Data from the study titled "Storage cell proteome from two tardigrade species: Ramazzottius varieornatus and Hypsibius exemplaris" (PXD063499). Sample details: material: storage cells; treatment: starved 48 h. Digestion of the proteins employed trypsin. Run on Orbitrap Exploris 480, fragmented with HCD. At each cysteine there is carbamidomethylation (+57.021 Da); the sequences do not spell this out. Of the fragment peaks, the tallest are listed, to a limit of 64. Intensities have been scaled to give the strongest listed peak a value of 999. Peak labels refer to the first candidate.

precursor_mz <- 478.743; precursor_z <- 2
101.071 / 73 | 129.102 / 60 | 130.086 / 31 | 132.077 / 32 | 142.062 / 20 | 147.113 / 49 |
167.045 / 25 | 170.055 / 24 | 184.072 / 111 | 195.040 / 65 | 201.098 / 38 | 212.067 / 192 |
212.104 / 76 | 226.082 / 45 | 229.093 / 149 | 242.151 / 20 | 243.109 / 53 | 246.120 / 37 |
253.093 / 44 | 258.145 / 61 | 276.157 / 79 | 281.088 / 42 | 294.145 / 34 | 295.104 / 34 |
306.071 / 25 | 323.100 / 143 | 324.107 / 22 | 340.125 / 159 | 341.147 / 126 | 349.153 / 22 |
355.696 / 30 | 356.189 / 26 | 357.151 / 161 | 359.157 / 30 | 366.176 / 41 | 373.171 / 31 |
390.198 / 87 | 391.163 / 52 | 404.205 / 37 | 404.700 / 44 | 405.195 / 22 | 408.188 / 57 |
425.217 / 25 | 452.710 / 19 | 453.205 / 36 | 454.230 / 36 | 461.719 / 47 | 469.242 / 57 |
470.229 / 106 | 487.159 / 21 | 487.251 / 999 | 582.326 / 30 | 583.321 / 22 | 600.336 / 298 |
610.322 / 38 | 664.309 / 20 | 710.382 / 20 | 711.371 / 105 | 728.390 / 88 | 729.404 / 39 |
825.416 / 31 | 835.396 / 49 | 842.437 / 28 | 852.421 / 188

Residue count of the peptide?
8 residues in total.

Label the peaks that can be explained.
147.113 y1 +K | 276.157 y2 +E | 390.198 y3 +N | 487.251 y4 +P | 600.336 y5 +L | 728.390 y6 +Q | 842.437 y7 +N | 229.093 b2 +NN | 357.151 b3 +Q | 470.229 b4 +L | 129.102 y1-H2O | 130.086 y1-NH3 | 258.145 y2-H2O | 373.171 y3-NH3 | 469.242 y4-H2O | 582.326 y5-H2O | 710.382 y6-H2O | 711.371 y6-NH3 | 355.696 y6-H2O++ | 356.189 y6-NH3++ | 825.416 y7-NH3 | 212.067 b2-NH3 | 340.125 b3-NH3 | 453.205 b4-NH3 | 664.309 b6-NH3 | 201.098 a2 | 212.104 PN internal | 242.151 QL internal | 243.109 NQ internal | 341.147 PNE internal | 454.230 LPNE internal | 101.071 immonium Q

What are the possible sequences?
1. NNQLPNEK: 99%